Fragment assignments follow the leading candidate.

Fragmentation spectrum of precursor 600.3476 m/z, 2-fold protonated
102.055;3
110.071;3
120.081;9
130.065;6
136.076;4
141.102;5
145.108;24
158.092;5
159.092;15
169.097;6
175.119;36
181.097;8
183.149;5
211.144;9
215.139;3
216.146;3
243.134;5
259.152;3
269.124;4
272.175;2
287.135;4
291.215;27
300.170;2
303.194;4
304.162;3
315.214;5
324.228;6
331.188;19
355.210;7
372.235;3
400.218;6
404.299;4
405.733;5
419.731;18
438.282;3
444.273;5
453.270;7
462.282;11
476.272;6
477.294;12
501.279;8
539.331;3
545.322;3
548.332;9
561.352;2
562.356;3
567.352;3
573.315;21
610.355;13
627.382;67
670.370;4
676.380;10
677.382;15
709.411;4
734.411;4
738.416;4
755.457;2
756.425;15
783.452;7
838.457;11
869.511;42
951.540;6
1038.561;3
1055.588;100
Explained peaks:
102.055	immonium E
145.108	tag ion
158.092	y1-NH3
159.092	immonium W
175.119	y1
183.149	PL-CO internal
211.144	PL internal
215.139	LE-CO internal
243.134	LE internal
287.135	y2-NH3
303.194	a1
304.162	y2
324.228	PLL internal
331.188	b1
400.218	y3-NH3
444.273	b2
453.270	LEPL internal
545.322	a3
573.315	b3
610.355	y5-NH3
627.382	y5
670.370	b4
738.416	y6-H2O
755.457	a5
756.425	y6
783.452	b5
869.511	y7
Best match: [iTRAQ4plex]-WLEPLLER
Match confidence: near certain
Runners-up: none close
PTMs: an iTRAQ 4-plex tag on the N-terminus
Calculated monoisotopic mass: 1198.6832 Da
Precursor mass error: -2.1 ppm
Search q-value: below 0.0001
Neutral mass: 1198.681 Da
Residues the ladder does not order: none

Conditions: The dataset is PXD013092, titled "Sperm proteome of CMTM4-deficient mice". Sample origin: Mus musculus. Experimental condition: material: sperm; itraq mix: Cmtm4 knockout and wild type. The sample was digested using trypsin. Analysis was carried out on Q Exactive.